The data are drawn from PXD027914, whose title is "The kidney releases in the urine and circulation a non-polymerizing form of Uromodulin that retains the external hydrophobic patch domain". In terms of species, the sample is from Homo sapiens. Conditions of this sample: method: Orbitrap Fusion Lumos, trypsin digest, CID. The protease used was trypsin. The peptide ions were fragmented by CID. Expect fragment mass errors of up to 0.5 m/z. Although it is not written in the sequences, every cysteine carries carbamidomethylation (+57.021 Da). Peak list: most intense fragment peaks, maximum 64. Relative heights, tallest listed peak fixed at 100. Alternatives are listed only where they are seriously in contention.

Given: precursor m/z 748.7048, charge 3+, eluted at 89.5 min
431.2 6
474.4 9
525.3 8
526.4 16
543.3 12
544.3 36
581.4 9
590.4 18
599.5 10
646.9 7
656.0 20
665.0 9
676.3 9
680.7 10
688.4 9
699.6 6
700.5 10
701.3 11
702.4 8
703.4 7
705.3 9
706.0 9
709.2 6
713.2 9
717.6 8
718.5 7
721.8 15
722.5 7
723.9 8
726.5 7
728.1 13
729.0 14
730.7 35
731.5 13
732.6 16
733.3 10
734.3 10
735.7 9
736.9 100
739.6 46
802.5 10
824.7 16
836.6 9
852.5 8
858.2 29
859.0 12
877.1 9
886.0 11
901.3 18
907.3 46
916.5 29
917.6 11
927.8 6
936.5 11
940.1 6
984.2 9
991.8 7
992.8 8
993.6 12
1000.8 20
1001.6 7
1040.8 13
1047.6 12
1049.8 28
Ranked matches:
  AITHPSWN[Deamidated]STTMNNDVTLLK - 75%
Observed mass: 2243.093 Da
Annotation:
- y8, 916.5
- b19++, 1049.8
- b13++, 721.8
- y9, 1047.6
- y8 13C, 917.6
- b17++, 936.5
- b16++, 886.0
- b11++, 599.5
- y7, 802.5
- y6, 688.4
- y4, 474.4
- b15++, 836.6
- b12++, 665.0
- b18++, 992.8
- y13-H2O++, 717.6
- y13++, 726.5